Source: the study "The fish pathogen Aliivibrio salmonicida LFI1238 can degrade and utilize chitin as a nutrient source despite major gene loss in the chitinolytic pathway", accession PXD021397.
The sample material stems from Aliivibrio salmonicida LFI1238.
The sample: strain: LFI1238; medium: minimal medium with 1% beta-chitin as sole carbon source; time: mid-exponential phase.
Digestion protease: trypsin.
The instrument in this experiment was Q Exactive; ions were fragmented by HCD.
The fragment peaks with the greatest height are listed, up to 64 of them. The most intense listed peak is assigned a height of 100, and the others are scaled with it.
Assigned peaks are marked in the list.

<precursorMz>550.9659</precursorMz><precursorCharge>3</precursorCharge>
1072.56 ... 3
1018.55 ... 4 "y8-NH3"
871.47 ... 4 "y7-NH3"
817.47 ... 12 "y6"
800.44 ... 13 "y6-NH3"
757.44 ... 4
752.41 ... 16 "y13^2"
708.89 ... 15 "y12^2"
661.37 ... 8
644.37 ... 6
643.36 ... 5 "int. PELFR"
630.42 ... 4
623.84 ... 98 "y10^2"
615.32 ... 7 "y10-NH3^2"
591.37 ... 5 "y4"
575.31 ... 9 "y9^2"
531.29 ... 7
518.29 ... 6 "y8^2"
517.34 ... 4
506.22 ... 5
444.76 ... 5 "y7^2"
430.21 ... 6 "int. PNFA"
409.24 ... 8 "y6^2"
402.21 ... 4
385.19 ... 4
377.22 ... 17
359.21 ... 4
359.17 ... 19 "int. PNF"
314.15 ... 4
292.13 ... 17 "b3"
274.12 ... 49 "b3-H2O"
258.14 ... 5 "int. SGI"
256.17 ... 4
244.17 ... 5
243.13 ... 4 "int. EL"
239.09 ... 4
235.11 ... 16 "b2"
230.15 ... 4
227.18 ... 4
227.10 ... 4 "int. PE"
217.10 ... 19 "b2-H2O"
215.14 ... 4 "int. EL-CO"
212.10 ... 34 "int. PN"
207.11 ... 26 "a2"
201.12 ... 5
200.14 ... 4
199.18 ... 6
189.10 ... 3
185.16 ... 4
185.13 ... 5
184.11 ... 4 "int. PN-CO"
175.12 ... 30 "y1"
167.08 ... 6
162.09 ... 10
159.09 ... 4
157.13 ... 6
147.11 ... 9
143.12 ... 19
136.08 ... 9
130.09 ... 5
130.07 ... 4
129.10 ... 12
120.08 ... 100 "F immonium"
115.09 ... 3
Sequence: FSGIPNFAPELFRR
Assignment confidence: 99%
Modified residues: none | Molecular formula: C78H115N21O19 | Precursor error: +4.9 ppm | Bond coverage: 10 of 13 | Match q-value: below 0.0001 | Protein match: Peptide chain release factor 3 (prfC, B6ENF7) | Taxon: Aliivibrio salmonicida